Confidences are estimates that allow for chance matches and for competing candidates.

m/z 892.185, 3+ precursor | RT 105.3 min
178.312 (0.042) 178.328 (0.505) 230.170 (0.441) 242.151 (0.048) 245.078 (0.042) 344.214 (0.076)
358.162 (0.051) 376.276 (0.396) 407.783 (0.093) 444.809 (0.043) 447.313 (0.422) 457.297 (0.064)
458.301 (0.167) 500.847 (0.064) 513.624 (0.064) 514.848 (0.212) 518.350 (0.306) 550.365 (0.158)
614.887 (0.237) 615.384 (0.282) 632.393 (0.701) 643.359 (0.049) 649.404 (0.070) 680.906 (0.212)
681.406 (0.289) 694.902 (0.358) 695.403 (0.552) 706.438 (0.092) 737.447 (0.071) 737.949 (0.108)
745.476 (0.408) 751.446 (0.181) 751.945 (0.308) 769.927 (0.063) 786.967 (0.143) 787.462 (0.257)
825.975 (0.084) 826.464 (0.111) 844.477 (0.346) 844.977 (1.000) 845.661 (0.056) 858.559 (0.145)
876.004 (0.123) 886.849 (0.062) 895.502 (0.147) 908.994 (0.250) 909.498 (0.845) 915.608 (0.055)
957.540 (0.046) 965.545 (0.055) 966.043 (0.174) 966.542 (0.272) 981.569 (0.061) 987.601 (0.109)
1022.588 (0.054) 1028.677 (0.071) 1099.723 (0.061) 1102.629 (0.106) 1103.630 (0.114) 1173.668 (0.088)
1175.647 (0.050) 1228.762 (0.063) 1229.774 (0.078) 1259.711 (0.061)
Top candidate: [TMT6plex]-NIK[TMT6plex]TIAEC[Carbamidomethyl]LADELINAAK[TMT6plex] 0.99
Modified residues: a TMT 6/10/11-plex tag on the N-terminus, a TMT 6/10/11-plex tag on K3, carbamidomethylation on C8 and a TMT 6/10/11-plex tag on K18 | Calculated monoisotopic mass: 2673.5344 Da | Intensity explained: 60% | Bonds covered: 17 of 17 | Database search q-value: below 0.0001 | Species: Homo sapiens | Neutral mass: 2673.533 Da | Order not fixed by the main ion series: none
Annotated peaks: {"y1": 376.276, "y2": 447.313, "y3": 518.350, "y4": 632.393, "y5": 745.476, "y6": 858.559, "y7": 987.601, "y8": 1102.629, "y9": 1173.668, "b1": 344.214, "b2": 457.297, "b3²⁺": 407.783, "b4": 915.608, "b4²⁺": 458.301, "b5": 1028.677, "b5²⁺": 514.848, "b6": 1099.723, "b6²⁺": 550.365, "b7": 1228.762, "b7²⁺": 614.887, "b8²⁺": 694.902, "b9²⁺": 751.446, "b10²⁺": 786.967, "b11²⁺": 844.477, "b12²⁺": 908.994, "b13²⁺": 965.545, "int. DE": 245.078, "int. DEL": 358.162, "tag ion": 230.170, "b7²⁺ M+1": 615.384, "b8²⁺ M+1": 695.403, "b9²⁺ M+1": 751.945, "b10²⁺ M+1": 787.462, "y8 M+1": 1103.630, "b7 M+1": 1229.774}

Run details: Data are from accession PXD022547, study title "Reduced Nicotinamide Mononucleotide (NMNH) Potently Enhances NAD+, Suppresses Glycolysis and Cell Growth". This sample is of Homo sapiens origin. The study tests whether reduced nicotinamide mononucleotide (NMNH) raises NAD+ and NADH more strongly than NMN and how it affects glycolysis, the TCA cycle and cell growth. Proteomics of human cultured cells treated with NMNH or control used TMT sixplex labelling, so each run holds a mix of conditions, apparently split into HPLC fractions. Experimental condition: material: cultured cells. Proteins were cut into peptides with trypsin. For these measurements the instrument was Orbitrap Fusion Lumos and fragmentation was done by HCD.